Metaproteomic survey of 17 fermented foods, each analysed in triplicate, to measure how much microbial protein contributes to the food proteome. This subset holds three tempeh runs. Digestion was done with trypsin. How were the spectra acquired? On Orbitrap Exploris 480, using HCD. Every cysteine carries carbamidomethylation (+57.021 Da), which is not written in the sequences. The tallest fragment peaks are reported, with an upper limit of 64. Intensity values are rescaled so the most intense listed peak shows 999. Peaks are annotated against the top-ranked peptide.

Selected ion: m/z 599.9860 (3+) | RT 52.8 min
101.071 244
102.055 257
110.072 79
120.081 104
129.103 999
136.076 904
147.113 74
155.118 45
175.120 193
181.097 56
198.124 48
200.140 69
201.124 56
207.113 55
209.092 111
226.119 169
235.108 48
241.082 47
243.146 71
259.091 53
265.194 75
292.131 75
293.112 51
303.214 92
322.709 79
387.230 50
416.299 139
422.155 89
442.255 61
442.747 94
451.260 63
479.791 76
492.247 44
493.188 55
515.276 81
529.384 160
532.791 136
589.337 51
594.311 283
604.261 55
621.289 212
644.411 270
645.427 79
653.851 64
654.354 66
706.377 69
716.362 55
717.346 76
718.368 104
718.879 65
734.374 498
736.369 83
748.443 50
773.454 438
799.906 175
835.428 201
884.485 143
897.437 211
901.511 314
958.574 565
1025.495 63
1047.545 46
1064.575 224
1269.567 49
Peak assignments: 175.120 y1 +R, 303.214 y2 +K, 416.299 y3 +I, 529.384 y4 +L, 265.194 y4^2, 644.411 y5 +D, 322.709 y5^2, 773.454 y6 +E, 387.230 y6^2, 901.511 y7 +Q, 451.260 y7^2, 1064.575 y8 +Y, 532.791 y8^2, 589.337 y9^2 +I, 653.851 y10^2 +E, 799.906 y12^2 +YE, 835.428 y13^2 +A, 200.140 b2 +KA, 492.247 b4 +YE, 621.289 b5 +E, 734.374 b6 +I, 897.437 b7 +Y, 1025.495 b8 +Q, 1269.567 b10 +ED, 884.485 y7-NH3, 442.255 y7-H2O^2, 442.747 y7-NH3^2, 1047.545 y8-NH3, 604.261 b5-NH3, 716.362 b6-H2O, 717.346 b6-NH3, 706.377 a6, 594.311 prec-NH3^3, 207.113 int AY-CO, 235.108 int AY, 241.082 int EE-H2O, 259.091 int EE, 292.131 int YQ, 293.112 int YE, 422.155 int YEE, 101.071 imm. Q, 102.055 imm. E, 136.076 imm. Y, 654.354 y10^2 isotope
Likeliest peptide: KAYEEIYQEDLIKR
How sure: almost certain, 99%
PTMs: none
Formula: C81H128N20O26
Theoretical neutral mass: 1796.9309 Da
Mass error: +2.9 ppm
Cleavages seen: 12 of 13
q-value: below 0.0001
Order not fixed by the main ion series: Y3-E4